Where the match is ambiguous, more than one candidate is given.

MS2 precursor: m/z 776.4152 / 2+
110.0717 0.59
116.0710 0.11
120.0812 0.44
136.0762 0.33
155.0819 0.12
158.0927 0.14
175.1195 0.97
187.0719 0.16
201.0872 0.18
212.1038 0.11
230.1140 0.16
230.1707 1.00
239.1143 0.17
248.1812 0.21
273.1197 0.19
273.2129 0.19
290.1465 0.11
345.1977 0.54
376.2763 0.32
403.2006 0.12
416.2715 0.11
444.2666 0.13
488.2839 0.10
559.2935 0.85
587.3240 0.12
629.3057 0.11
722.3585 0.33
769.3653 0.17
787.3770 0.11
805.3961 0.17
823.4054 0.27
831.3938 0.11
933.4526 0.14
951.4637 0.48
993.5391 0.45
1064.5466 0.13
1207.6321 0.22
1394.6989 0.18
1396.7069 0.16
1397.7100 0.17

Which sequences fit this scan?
{"(+229.16)-DVN(+0.98)YTQIVVDR": "very high"}

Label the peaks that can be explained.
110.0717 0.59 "n/a"
116.0710 0.11 "n/a"
120.0812 0.44 "n/a"
136.0762 0.33 "imm. Y"
155.0819 0.12 "n/a"
158.0927 0.14 "y1-NH3"
175.1195 0.97 "y1"
187.0719 0.16 "n/a"
201.0872 0.18 "n/a"
212.1038 0.11 "int TQ-H2O"
230.1140 0.16 "int TQ"
230.1707 1.00 "tag ion"
239.1143 0.17 "n/a"
248.1812 0.21 "n/a"
273.1197 0.19 "y2-NH3"
273.2129 0.19 "n/a"
290.1465 0.11 "y2"
345.1977 0.54 "b1"
376.2763 0.32 "n/a"
403.2006 0.12 "n/a"
416.2715 0.11 "a2"
444.2666 0.13 "b2"
488.2839 0.10 "y4"
559.2935 0.85 "b3"
587.3240 0.12 "n/a"
629.3057 0.11 "n/a"
722.3585 0.33 "b4"
769.3653 0.17 "n/a"
787.3770 0.11 "n/a"
805.3961 0.17 "b5-H2O"
823.4054 0.27 "b5"
831.3938 0.11 "n/a"
933.4526 0.14 "b6-H2O"
951.4637 0.48 "b6"
993.5391 0.45 "y8"
1064.5466 0.13 "b7"
1207.6321 0.22 "y10"
1394.6989 0.18 "n/a"
1396.7069 0.16 "n/a"
1397.7100 0.17 "n/a"